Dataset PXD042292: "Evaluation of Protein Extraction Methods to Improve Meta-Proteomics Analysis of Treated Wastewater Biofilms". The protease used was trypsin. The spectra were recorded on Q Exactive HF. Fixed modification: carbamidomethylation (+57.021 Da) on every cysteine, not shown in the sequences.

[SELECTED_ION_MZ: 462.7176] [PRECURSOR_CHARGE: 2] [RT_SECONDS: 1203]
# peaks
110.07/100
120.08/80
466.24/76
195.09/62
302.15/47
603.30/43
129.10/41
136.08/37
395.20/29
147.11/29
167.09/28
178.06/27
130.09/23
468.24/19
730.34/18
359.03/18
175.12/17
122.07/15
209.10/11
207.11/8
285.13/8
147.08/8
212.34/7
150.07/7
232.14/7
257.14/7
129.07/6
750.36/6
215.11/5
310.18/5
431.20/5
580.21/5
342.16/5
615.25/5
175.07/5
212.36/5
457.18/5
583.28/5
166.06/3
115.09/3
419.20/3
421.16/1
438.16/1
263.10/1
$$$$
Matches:
- SSFHAYGR [confident, 99%]
Chemical formula: C41H57N13O12
Error: -4.7 ppm
Intensity explained: 58%
Bond coverage: 7 of 7
Protein match: PFL-like enzyme TdcE (tdcE, P42632)
Neutral mass: 923.421 Da
Order taken from the database: none
Fragment matches: immonium H 110.07 | immonium F 120.08 | immonium Y 136.08 | a2 147.08 | b2 175.07 | y1 175.12 | int. HA 209.10 | y2-NH3 215.11 | y2 232.14 | int. FH-CO 257.14 | int. FH 285.13 | y5(2+) 302.15 | y3 395.20 | y7(2+) 419.20 | y4 466.24 | y5 603.30 | y6 750.36